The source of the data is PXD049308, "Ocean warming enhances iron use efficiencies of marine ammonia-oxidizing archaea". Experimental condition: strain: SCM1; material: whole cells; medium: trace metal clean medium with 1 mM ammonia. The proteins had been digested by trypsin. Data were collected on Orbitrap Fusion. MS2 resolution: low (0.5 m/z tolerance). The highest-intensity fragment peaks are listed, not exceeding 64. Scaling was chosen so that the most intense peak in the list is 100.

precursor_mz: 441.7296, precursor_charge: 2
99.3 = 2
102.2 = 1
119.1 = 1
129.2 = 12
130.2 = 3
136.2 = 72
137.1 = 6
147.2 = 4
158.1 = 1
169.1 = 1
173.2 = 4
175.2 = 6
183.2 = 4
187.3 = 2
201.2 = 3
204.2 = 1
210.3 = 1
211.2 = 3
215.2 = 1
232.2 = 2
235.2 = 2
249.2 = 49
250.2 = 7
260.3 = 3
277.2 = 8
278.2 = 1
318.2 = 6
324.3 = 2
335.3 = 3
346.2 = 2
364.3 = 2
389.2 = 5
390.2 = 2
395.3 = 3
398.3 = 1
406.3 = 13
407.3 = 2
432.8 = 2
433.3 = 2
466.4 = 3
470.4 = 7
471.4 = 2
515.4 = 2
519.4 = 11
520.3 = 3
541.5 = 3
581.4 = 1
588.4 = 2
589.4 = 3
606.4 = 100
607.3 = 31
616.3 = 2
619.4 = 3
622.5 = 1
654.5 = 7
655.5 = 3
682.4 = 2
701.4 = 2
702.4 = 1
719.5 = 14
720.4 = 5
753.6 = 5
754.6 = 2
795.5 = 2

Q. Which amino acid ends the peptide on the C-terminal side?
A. R = arginine.

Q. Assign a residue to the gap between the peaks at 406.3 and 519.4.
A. The separation is 113.1, consistent with leucine or isoleucine (L/I) at residue mass 113.1.

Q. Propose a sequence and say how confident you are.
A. YLSLAC[Carbamidomethyl]R (prob. 99%)

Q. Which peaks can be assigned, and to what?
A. 606.4 (y5); 249.2 (a2); 607.3 (y5 M+1); 719.5 (y6); 406.3 (y3); 519.4 (y4); 277.2 (b2); 175.2 (y1); 318.2 (y2-NH3); 389.2 (y3-NH3); 720.4 (y6 M+1); 335.3 (y2); 520.3 (y4 M+1); 589.4 (y5-NH3); 346.2 (b3-H2O); 588.4 (y5-H2O); 364.3 (b3); 701.4 (y6-H2O); 407.3 (y3 M+1); 390.2 (y3-NH3 M+1)

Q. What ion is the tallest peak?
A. m/z 606.4 is y5: the last 5 residues (SLACR), charge 1+.

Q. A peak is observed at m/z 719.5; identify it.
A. The peak at m/z 719.5 is the ion y6, which here means the last 6 residues (LSLACR), charge 1+.

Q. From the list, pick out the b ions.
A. b2 and b3.